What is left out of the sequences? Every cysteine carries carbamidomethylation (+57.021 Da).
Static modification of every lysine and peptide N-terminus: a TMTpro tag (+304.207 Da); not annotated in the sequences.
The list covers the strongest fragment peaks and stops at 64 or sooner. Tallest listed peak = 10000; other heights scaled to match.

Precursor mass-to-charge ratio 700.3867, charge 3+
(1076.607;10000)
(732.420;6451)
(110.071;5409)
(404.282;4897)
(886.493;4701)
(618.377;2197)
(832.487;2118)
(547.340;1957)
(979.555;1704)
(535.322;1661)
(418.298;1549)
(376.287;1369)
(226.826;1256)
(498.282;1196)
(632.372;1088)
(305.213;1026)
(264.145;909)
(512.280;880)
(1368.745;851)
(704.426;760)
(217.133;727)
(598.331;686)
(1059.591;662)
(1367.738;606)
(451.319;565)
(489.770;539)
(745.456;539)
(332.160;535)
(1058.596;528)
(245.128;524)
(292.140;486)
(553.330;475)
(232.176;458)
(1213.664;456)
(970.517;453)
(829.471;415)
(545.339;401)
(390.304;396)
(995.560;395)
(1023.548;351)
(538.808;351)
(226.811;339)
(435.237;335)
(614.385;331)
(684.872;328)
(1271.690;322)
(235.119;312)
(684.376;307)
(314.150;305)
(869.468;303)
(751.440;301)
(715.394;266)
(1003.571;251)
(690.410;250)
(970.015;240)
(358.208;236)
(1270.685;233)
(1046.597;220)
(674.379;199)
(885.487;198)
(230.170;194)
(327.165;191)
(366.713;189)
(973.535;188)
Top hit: IEANPGHPFSISGLSIR
Probability correct: 0.99
Modifications: only the fixed ones
Theoretical neutral mass: 2098.1496 Da
Mass error: -5.4 ppm
Intensity explained: 75%
From protein: Molybdopterin oxidoreductase, iron-sulfur binding subunit (hmoA, Q6MML9)
Position in protein: 121-137
Stretches of unproven order: G13-R17
Peak annotations:
(1076.607;10000) [y10]
(732.420;6451) [b4]
(110.071;5409) [imm(H)]
(404.282;4897) [none]
(886.493;4701) [b6]
(618.377;2197) [b3]
(832.487;2118) [y8]
(547.340;1957) [b2]
(979.555;1704) [y9]
(535.322;1661) [none]
(418.298;1549) [b1]
(376.287;1369) [none]
(226.826;1256) [none]
(498.282;1196) [none]
(632.372;1088) [y6]
(305.213;1026) [intact tag]
(264.145;909) [none]
(512.280;880) [b7²⁺]
(1368.745;851) [y13+i]
(704.426;760) [a4]
(217.133;727) [int. PF-CO]
(598.331;686) [y11-H2O²⁺]
(1059.591;662) [y10-NH3]
(1367.738;606) [y13]
(451.319;565) [none]
(489.770;539) [none]
(745.456;539) [y7]
(332.160;535) [int. PFS]
(1058.596;528) [y10-H2O]
(245.128;524) [int. PF]
(292.140;486) [int. PGH]
(553.330;475) [none]
(232.176;458) [none]
(1213.664;456) [y11]
(970.517;453) [none]
(829.471;415) [b5]
(545.339;401) [y5]
(390.304;396) [a1]
(995.560;395) [a7]
(1023.548;351) [b7]
(538.808;351) [y10²⁺]
(226.811;339) [none]
(435.237;335) [none]
(614.385;331) [none]
(684.872;328) [y13²⁺+i]
(1271.690;322) [y12+i]
(235.119;312) [int. HP]
(684.376;307) [y13²⁺]
(314.150;305) [int. PFS-H2O]
(869.468;303) [b6-NH3]
(751.440;301) [none]
(715.394;266) [b4-NH3]
(1003.571;251) [none]
(690.410;250) [none]
(970.015;240) [none]
(358.208;236) [y3-NH3]
(1270.685;233) [y12]
(1046.597;220) [none]
(674.379;199) [none]
(885.487;198) [none]
(230.170;194) [none]
(327.165;191) [none]
(366.713;189) [none]
(973.535;188) [none]

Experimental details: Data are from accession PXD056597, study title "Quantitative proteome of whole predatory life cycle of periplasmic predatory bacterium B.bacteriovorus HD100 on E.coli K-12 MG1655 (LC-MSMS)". The specimen is from Bdellovibrio bacteriovorus HD100. Experimental condition: strain: HD100 and K-12 MG1655; material: cell pellet; genotype: wild type; medium: Ca/HEPES buffer. Digestion protease: trypsin. Acquired on Orbitrap Fusion Lumos.